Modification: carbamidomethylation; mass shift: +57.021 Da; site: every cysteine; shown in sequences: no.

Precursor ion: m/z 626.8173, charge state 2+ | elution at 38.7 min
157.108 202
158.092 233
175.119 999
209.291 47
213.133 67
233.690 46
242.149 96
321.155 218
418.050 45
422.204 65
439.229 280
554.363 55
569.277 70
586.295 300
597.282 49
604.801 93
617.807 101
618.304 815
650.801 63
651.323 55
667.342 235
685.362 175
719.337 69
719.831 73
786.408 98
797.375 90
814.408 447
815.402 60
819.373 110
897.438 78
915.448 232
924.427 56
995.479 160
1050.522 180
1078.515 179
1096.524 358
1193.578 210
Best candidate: RTAQEVETYR
Probability: 0.99
PTMs: none
Calculated mass: 1251.6208 Da
Explained intensity: 81%
Cleavages seen: 7 of 9
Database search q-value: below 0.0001
Protein's organism: Homo sapiens
Observed mass: 1251.620 Da
Order not fixed by the main ion series: A3-E5
Assigned peaks:
157.108: y1-H2O
158.092: y1-NH3
175.119: y1
321.155: y2-NH3
422.204: y3-NH3
439.229: y3
586.295: b5
617.807: precursor-H2O 2+
618.304: precursor-NH3 2+
667.342: y5
685.362: b6
786.408: a7
797.375: b7-NH3
814.408: b7
897.438: b8-H2O
915.448: b8
995.479: y8
1050.522: a9
1078.515: b9
1096.524: y9

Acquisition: The sample material stems from Homo sapiens. Sample conditions: material: primary meningeal cells; extract: tryptic digest, total proteome. Proteolysis was carried out with trypsin. Data were collected on Q Exactive HF.